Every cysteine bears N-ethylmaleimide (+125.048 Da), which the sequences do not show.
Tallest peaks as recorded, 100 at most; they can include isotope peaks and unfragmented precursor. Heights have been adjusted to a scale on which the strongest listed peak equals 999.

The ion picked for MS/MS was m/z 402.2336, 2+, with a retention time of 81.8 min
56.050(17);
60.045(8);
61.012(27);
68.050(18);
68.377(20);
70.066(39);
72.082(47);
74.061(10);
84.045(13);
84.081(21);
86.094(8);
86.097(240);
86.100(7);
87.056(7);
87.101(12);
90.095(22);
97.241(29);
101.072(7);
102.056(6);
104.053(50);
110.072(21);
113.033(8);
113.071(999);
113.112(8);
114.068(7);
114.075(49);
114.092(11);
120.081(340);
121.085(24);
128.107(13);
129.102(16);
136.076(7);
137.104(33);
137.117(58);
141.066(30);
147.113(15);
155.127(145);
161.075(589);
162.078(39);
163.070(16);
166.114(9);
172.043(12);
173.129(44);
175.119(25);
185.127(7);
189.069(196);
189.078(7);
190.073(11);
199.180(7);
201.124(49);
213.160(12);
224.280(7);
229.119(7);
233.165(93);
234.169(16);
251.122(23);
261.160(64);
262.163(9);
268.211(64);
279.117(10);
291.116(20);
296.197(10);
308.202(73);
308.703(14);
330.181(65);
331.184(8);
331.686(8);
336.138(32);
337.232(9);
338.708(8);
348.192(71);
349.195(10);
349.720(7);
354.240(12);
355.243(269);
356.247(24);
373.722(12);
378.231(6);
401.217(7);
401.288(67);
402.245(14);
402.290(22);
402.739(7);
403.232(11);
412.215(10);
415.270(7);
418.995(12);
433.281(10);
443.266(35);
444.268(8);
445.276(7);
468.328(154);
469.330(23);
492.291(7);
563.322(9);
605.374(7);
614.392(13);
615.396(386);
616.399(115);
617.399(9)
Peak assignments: 60.045 imm. S, 86.097 imm. L/I, 87.101 imm. L/I+i, 104.053 imm. M, 120.081 imm. F, 121.085 imm. F+i, 137.117 y1-18, 155.127 y1, 161.075 a2, 162.078 a2+i, 173.129 int(IS-28), 189.069 b2, 190.073 b2+i, 201.124 int(IS), 233.165 int(FI-28), 234.169 int(FI-28)+i, 251.122 int(MF-28), 261.160 int(FI), 262.163 int(FI)+i, 268.211 y2, 279.117 int(MF), 308.202 y5(2+), 308.703 y5(2+)+i, 330.181 int(FIS-18), 331.184 int(FIS-18)+i, 336.138 b3, 337.232 y3-18, 348.192 int(FIS), 349.195 int(FIS)+i, 355.243 y3, 356.247 y3+i, 373.722 y6(2+), 468.328 y4, 469.330 y4+i, 615.396 y5, 616.399 y5+i, 617.399 y5+2i
Likeliest peptide: GMFISIK[Label:13C(6)15N(2)]
Reliability: firm
Mods: a heavy SILAC label on K7 | Chemical formula: C31[13C]6H62N6[15N]2O9S | Monoisotopic mass: 802.4502 Da | Mass error: +3.0 ppm | Cleavages seen: 6 of 6 | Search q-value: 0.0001 | Residues the ladder does not order: none

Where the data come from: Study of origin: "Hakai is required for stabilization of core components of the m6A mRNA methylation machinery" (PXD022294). In terms of species, the sample is from Drosophila melanogaster. Sample conditions: strain: S2R+; material: cells; silac mix: Hakai knockdown (heavy) vs lacZ control knockdown (light), forward. The protease used was trypsin. Setup: Q Exactive Plus, HCD.